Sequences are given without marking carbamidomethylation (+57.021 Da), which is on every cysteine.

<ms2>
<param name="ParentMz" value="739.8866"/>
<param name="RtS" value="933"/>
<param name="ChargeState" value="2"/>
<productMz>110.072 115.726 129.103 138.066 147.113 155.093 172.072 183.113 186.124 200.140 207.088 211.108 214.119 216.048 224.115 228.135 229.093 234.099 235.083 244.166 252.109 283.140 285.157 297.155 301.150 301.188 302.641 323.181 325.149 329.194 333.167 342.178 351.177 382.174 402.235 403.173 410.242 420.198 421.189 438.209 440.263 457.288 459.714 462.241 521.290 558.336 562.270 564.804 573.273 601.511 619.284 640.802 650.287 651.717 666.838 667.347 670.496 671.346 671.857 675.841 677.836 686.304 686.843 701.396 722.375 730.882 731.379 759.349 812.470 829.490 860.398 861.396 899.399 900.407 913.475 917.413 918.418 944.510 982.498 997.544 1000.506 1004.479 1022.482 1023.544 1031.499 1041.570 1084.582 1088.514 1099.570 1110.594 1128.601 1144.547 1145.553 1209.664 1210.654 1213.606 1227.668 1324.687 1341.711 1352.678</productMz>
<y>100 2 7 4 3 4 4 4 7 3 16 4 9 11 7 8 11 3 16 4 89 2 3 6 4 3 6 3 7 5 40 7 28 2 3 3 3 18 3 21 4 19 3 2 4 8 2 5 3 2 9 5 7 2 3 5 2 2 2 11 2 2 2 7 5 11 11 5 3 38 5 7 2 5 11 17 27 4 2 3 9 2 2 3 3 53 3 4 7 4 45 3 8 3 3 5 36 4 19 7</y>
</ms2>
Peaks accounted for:
| m/z | ion |
|---|---|
| 147.113 | y1 +K |
| 457.288 | y4 +PGR |
| 558.336 | y5 +T |
| 829.490 | y8 +GTL |
| 944.510 | y9 +D |
| 1041.570 | y10 +P |
| 521.290 | y10++ |
| 1128.601 | y11 +S |
| 564.804 | y11++ |
| 1227.668 | y12 +V |
| 1341.711 | y13 +N |
| 252.109 | b2 +HN |
| 351.177 | b3 +V |
| 438.209 | b4 +S |
| 650.287 | b6 +PD |
| 1022.482 | b10 |
| 666.838 | b13++ +PGR |
| 129.103 | y1-H2O |
| 440.263 | y4-NH3 |
| 812.470 | y8-NH3 |
| 1110.594 | y11-H2O |
| 1209.664 | y12-H2O |
| 1324.687 | y13-NH3 |
| 234.099 | b2-H2O |
| 235.083 | b2-NH3 |
| 333.167 | b3-H2O |
| 420.198 | b4-H2O |
| 1004.479 | b10-H2O |
| 224.115 | a2 |
| 323.181 | a3 |
| 730.882 | parent-H2O++ |
| 731.379 | parent-NH3++ |
| 186.124 | int. NV-CO |
| 214.119 | int. NV |
| 283.140 | int. NVS-H2O |
| 301.150 | int. NVS |
| 110.072 | immonium H |
Proposed peptides:
1. HNVSPDGTLTPGRK	0.99
PTMs: none
Formula: C62H103N21O21
Calculated mass: 1477.7637 Da
Precursor mass error: -3.4 ppm
Cleavages seen: 9 of 13
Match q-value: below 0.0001
Organism: Echinococcus multilocularis
Order not shown by the fragments: G7-L9, P11-R13

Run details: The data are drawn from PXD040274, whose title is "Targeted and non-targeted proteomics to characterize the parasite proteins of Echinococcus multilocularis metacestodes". Sample: Echinococcus multilocularis. The sample: material: metacestode vesicle tissue; method: nanoLC C18, Q Exactive, data-dependent label-free. The protease used was trypsin. The fragmentation method was HCD.